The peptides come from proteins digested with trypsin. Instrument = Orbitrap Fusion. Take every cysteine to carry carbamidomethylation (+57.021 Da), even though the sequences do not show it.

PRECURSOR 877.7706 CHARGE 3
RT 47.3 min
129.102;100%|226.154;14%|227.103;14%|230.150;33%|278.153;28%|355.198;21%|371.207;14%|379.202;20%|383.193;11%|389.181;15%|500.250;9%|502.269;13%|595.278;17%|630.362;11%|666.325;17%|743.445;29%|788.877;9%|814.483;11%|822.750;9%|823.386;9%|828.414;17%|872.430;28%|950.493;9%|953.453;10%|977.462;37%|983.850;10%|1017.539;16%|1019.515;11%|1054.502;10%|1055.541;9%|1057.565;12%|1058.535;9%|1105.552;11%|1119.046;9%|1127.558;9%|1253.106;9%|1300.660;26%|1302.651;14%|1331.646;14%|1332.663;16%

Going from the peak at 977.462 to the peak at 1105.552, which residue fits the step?
With a residue mass of 128.095, lysine (K) matches the gap of 128.090.

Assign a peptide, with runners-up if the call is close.
KPYQLIAQDNEPEKPVADSETKM
Estimated confidence: high

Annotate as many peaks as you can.
226.154 b2+, 278.153 y2+, 355.198 int(PEK), 371.207 b3-H2O+, 379.202 y3+, 383.193 int(PVAD), 389.181 int(PYQ), 500.250 b4-NH3+, 502.269 int(PYQL), 595.278 y5+, 630.362 b5+, 666.325 y12++, 743.445 b6+, 814.483 b7+, 977.462 y9+, 1057.565 b9+, 1105.552 y10+, 1300.660 b11+, 1331.646 y12+

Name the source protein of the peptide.
Excitatory amino acid transporter 1 (Slc1a3, P56564), residues 521 to 543.